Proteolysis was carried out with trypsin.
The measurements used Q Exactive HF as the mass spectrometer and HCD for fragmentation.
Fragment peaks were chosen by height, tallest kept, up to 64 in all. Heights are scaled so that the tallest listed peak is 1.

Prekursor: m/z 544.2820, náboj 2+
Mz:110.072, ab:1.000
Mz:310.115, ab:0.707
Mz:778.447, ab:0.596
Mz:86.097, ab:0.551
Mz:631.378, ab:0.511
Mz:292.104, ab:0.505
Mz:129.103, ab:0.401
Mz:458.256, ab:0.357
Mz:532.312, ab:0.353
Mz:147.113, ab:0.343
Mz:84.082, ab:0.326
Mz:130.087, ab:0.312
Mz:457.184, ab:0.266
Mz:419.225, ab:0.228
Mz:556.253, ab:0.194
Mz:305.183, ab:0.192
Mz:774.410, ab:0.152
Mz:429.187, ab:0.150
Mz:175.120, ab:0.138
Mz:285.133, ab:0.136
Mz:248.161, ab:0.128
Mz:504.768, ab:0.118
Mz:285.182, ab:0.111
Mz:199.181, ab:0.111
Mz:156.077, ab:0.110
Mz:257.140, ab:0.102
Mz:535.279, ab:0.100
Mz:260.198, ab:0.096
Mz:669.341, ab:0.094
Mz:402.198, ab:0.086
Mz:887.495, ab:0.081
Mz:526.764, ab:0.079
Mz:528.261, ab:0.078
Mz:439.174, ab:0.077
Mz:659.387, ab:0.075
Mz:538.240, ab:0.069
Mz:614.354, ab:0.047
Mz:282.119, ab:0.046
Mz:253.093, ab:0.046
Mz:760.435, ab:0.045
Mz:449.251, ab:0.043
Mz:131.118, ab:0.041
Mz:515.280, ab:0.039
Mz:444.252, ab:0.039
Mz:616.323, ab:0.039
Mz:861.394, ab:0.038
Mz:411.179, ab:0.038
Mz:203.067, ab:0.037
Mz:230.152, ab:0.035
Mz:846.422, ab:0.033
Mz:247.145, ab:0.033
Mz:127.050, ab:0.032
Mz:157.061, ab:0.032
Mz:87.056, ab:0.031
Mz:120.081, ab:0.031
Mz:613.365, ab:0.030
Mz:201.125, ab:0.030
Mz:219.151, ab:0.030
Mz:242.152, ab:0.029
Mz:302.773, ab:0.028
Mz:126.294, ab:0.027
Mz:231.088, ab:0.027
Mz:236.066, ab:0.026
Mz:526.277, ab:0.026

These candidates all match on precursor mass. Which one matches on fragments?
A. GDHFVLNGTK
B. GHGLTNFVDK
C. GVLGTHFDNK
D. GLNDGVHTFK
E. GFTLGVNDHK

Answer: A
In terms of matched b and y ions, the counts are 12 for A, 1 for B, 1 for C, 2 for D and 3 for E.

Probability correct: 0.99
Peak labels: immonium K-NH3 = 84.082; immonium L/I = 86.097; immonium N = 87.056; immonium H = 110.072; immonium F = 120.081; y1-H2O+ = 129.103; y1-NH3+ = 130.087; y1+ = 147.113; internal-FV-CO = 219.151; y2-H2O+ = 230.152; internal-FV = 247.145; y2+ = 248.161; internal-DH = 253.093; internal-HF-CO = 257.140; a3+ = 282.119; internal-HF = 285.133; b3-H2O+ = 292.104; y3+ = 305.183; b3+ = 310.115; y4-NH3+ = 402.198; y4+ = 419.225; a4+ = 429.187; b4-H2O+ = 439.174; y8-H2O++ = 449.251; b4+ = 457.184; y8++ = 458.256; y5-NH3+ = 515.280; a5+ = 528.261; y5+ = 532.312; precursor-H2O++ = 535.279; b5-H2O+ = 538.240; b5+ = 556.253; y6-H2O+ = 613.365; y6-NH3+ = 614.354; y6+ = 631.378; b6+ = 669.341; y7-H2O+ = 760.435; y7+ = 778.447